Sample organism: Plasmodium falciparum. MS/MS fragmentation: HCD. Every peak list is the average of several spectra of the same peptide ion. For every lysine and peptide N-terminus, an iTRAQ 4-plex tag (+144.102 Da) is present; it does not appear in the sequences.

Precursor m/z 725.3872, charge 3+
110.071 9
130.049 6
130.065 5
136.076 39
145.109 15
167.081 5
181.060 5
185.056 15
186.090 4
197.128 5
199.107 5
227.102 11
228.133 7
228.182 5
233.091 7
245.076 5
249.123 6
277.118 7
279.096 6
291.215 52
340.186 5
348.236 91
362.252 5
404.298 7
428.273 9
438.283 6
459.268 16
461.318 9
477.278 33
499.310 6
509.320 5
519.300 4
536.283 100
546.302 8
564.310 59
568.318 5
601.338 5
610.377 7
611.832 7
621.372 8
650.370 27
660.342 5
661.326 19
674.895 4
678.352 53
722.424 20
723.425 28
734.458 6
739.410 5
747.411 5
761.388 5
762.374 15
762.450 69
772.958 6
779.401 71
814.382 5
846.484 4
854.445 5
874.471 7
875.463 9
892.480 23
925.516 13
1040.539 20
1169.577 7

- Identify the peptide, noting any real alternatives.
  YLDLLYDELLTNSEGK, 0.99

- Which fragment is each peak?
  136.076 → immonium Y
145.109 → whole tag
245.076 → internal DE
279.096 → internal YD
291.215 → y1
348.236 → y2
459.268 → y3-H2O
477.278 → y3
536.283 → b3
546.302 → y4-H2O
564.310 → y4
660.342 → y5-H2O
661.326 → y5-NH3
678.352 → y5
734.458 → a5
761.388 → y6-H2O
762.374 → y6-NH3
762.450 → b5
779.401 → y6
874.471 → y7-H2O
875.463 → y7-NH3
892.480 → y7
925.516 → b6
1040.539 → b7
1169.577 → b8

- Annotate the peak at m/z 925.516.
  What appears at m/z 925.516 is b6, namely the first 6 residues (YLDLLY), charge 1+.

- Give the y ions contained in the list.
  y1, y2, y3, y4, y5, y6 and y7.